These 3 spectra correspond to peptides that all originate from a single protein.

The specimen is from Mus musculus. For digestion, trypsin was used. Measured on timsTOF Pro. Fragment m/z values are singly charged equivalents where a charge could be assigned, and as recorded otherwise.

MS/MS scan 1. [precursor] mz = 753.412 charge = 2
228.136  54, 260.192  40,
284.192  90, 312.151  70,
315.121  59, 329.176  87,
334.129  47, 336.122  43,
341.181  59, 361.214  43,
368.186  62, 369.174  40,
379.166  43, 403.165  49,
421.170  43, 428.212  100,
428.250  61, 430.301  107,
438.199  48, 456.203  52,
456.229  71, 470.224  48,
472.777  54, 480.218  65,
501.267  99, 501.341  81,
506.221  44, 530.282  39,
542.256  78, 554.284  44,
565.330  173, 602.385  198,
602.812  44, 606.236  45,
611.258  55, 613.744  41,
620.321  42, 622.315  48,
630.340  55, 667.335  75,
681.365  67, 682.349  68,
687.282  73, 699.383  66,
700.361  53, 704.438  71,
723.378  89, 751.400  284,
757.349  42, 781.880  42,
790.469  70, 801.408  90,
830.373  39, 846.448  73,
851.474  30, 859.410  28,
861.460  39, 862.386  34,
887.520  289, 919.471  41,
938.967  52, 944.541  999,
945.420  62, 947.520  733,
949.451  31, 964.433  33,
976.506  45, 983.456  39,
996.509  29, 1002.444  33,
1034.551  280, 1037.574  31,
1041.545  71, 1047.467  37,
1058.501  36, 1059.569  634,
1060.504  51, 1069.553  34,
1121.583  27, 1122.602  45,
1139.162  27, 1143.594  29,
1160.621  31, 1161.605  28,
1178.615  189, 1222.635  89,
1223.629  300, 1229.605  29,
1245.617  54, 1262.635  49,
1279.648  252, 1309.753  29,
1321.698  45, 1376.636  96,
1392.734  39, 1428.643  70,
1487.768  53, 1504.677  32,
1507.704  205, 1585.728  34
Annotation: 260.192 = y2 +LK, 430.301 = y4 +GL, 501.341 = y5 +A, 602.385 = y6 +T, 790.469 = y8 +ST, 887.520 = y9 +P, 944.541 = y10 +G, 472.777 = y10 2+, 1059.569 = y11 +D, 530.282 = y11 2+, 1222.635 = y12 +Y, 1321.698 = y13 +V, 1392.734 = y14 +A, 284.192 = b3 +IAV, 1041.545 = y11-H2O, 602.812 = y12-H2O 2+, 1058.501 = b11-H2O
Peptide: IAVYDGPSTTAGLLK (very strong, 99%)

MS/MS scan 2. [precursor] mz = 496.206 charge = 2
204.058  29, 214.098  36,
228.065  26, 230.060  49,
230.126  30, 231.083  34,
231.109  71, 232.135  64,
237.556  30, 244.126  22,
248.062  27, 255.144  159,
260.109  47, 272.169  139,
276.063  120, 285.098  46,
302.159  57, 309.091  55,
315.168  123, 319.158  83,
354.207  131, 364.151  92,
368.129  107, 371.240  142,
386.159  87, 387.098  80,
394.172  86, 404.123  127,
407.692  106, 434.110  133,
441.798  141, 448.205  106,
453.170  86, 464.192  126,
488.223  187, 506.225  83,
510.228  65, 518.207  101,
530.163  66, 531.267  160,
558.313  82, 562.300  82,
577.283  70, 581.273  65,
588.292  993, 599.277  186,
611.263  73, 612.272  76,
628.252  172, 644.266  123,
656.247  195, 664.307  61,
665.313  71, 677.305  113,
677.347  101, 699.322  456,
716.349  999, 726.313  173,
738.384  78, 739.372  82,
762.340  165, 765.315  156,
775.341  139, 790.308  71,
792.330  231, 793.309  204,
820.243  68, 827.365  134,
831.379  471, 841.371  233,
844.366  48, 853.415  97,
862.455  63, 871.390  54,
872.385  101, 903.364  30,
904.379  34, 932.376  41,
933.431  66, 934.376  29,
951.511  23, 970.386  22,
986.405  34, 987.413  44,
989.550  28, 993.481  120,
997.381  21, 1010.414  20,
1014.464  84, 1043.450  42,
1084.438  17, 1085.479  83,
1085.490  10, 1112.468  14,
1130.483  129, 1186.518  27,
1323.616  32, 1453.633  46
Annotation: 272.169 = y2 +PR, 371.240 = y3 +V, 531.267 = y4 +C[Carbamidomethyl], 588.292 = y5 +G, 716.349 = y6 +Q, 831.379 = y7 +N[Deamidated], 276.063 = b2 +C[Carbamidomethyl]N[Deamidated], 404.123 = b3 +Q, 255.144 = y2-NH3, 354.207 = y3-NH3, 699.322 = y6-NH3, 387.098 = b3-NH3
Peptide: C[Carbamidomethyl]N[Deamidated]QGC[Carbamidomethyl]VPR (very strong, 99%)

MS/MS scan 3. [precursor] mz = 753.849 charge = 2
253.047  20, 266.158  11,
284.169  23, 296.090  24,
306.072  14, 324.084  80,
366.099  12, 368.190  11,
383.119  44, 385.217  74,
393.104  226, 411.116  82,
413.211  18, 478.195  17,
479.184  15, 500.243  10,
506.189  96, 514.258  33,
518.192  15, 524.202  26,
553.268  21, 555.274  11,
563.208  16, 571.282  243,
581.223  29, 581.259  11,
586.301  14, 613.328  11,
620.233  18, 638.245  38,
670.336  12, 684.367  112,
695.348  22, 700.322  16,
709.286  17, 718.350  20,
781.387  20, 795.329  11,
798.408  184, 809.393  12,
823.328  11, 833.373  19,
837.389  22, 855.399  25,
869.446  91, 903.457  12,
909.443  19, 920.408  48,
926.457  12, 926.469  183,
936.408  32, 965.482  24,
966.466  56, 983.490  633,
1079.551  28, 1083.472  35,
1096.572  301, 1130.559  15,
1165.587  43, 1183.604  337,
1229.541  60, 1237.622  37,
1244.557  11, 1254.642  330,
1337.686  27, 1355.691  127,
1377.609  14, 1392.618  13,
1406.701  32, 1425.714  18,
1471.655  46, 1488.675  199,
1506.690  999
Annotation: 284.169 = y2 +HK, 385.217 = y3 +T, 514.258 = y4 +E, 571.282 = y5 +G, 684.367 = y6 +L, 798.408 = y7 +N, 869.446 = y8 +A, 926.469 = y9 +G, 983.490 = y10 +G, 1096.572 = y11 +L, 1183.604 = y12 +S, 1254.642 = y13 +A, 1355.691 = y14 +T, 253.047 = b2 +C[Trioxidation]T, 324.084 = b3 +A, 411.116 = b4 +S, 524.202 = b5 +L, 581.223 = b6 +G, 638.245 = b7 +G, 709.286 = b8 +A, 823.328 = b9 +N, 936.408 = b10 +L, 368.190 = y3-NH3, 553.268 = y5-H2O, 781.387 = y7-NH3, 909.443 = y9-NH3, 965.482 = y10-H2O, 966.466 = y10-NH3, 1079.551 = y11-NH3, 1165.587 = y12-H2O, 1237.622 = y13-NH3, 1337.686 = y14-H2O, 306.072 = b3-H2O, 393.104 = b4-H2O, 506.189 = b5-H2O, 563.208 = b6-H2O, 620.233 = b7-H2O, 296.090 = a3, 795.329 = a9, 1506.690 = p
Peptide: C[Trioxidation]TASLGGANLGETHK (strong, 90%)

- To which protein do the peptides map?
  CUB and zona pellucida-like domain-containing protein 1 (Cuzd1, P70412).

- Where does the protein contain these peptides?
  CTASLGGANLGETHK (32-46), IAVYDGPSTTAGLLK (212-226), CNQGCVPR (512-519).

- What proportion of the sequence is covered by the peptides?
  The sequence coverage is 38 of 607 residues, equal to 6%.